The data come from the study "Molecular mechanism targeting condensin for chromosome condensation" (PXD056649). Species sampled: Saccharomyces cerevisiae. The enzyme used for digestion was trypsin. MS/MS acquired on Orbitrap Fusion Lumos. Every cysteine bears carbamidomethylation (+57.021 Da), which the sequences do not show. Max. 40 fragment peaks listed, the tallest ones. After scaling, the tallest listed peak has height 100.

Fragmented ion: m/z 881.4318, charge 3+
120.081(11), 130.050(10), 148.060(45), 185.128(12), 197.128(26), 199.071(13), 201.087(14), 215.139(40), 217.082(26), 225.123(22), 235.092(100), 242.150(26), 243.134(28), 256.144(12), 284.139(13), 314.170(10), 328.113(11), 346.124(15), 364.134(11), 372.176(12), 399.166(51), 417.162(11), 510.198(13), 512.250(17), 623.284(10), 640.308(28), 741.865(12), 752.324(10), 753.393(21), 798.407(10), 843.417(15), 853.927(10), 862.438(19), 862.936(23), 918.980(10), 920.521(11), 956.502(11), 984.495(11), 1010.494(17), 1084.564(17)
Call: ELEPWDLQLQEKESQIQLAESE
Confidence: 0.60
What each peak is: y1-18 at 130.05 | y1 at 148.06 | LA internal at 185.13 | AE internal at 201.09 | a2 at 215.14 | y2-18 at 217.08 | b2-18 at 225.12 | y2 at 235.09 | LQ internal at 242.15 | b2 at 243.13 | PW-28 internal at 256.14 | PW internal at 284.14 | LAE internal at 314.17 | y3-18 at 346.12 | y3 at 364.13 | b3 at 372.18 | PWD internal at 399.17 | y4-18 at 417.16 | PWDL internal at 512.25 | PWDLQ internal at 640.31 | b6-18 at 752.32 | PWDLQL internal at 753.39